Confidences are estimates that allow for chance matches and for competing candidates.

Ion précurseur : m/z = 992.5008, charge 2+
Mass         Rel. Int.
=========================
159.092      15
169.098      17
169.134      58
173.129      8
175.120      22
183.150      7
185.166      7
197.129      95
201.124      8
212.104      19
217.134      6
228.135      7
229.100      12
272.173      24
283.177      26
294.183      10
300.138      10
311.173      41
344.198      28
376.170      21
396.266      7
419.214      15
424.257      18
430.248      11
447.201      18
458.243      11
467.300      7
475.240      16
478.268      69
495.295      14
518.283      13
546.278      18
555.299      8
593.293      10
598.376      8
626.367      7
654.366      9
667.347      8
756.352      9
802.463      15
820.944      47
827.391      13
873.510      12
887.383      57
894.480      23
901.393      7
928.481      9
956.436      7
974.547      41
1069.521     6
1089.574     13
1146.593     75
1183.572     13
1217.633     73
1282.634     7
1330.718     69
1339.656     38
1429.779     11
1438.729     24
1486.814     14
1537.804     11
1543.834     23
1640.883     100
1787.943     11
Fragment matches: 294.183 = y2; 478.268 = y4; 593.293 = y5; 756.352 = y6; 827.391 = y7; 956.436 = y8; 1069.521 = y9; 1183.572 = y10; 1282.634 = y11; 1339.656 = y12; 1438.729 = y13; 1537.804 = y14; 169.098 = b2; 300.138 = b3; 447.201 = b4; 546.278 = b5; 419.214 = a4; 518.283 = a5
First choice: APMFVVGVNLEAYDPSFK
Confidence: secure
Alternative assignments: n/a
Calculated mass: 1982.9812 Da | Specificity: one end was not made by the enzyme

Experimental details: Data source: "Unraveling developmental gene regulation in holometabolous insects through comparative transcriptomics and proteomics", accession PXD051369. Sample organism: Bombyx mori. Sample details: material: whole animal; time: pupa, day 3 post-pupation; stage: pupa. Proteins were cut into peptides with trypsin. Spectra from Orbitrap Exploris 480, fragmentation method HCD.